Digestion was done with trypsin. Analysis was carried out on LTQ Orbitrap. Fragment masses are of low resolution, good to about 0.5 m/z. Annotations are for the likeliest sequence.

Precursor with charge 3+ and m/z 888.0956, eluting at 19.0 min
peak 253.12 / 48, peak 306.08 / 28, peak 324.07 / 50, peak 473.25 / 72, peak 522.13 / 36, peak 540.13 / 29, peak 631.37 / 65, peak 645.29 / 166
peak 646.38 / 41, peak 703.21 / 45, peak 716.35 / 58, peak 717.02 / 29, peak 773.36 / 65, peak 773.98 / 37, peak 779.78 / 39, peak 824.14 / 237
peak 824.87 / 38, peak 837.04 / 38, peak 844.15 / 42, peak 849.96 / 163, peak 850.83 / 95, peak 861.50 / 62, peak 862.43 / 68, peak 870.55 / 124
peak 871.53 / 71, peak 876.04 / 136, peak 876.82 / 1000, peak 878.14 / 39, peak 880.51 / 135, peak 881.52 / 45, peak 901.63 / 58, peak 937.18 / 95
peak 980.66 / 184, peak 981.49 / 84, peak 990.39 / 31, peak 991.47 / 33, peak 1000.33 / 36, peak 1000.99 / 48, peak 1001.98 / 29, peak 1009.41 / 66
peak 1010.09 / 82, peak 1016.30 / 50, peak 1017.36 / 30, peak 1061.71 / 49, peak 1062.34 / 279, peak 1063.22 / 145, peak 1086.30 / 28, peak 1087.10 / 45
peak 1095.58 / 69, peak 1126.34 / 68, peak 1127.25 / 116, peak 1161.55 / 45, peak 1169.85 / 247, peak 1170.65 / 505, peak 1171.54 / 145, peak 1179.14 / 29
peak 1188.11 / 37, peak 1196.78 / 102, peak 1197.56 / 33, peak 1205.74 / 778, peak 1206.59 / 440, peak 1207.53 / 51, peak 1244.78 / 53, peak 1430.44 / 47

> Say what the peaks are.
{"473.25": "y4", "645.29": "y6 +TA", "861.50": "y8 +TD", "990.39": "y9 +E", "631.37": "y11++ +RD", "716.35": "y13++ +GI", "824.14": "y15++ +TN", "880.51": "y16++ +L", "937.18": "y17++ +L", "980.66": "y18++ +S", "1062.34": "y19++ +Y", "1169.85": "y21++ +SE", "1205.74": "y22++ +A", "849.96": "y23+++ +H", "253.12": "b2 +DH", "324.07": "b3 +A", "540.13": "b5 +SE", "703.21": "b6 +Y", "1016.30": "b9 +SLL", "837.04": "b15++", "901.63": "b16++ +E", "1009.41": "b18++ +TD", "1095.58": "b20++ +TA", "1188.11": "b22++ +GQ", "1196.78": "y22-H2O++", "306.08": "b3-H2O", "522.13": "b5-H2O", "646.38": "y6 isotope", "1017.36": "b9 isotope"}

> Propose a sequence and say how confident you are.
DHASEYSLLTNGIRDETDTAGQIR
Estimated confidence: confident

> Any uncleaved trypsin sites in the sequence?
1, on the C-terminal side of R14.

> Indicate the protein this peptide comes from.
Ribose import binding protein RbsB (rbsB, A0A2P4RJ47, Ralstonia pickettii), residues 62 to 85.

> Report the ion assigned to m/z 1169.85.
The peak at m/z 1169.85 is the ion y21++, which here means the last 21 residues (SEYSLLTNGIRDETDTAGQIR), charge 2+.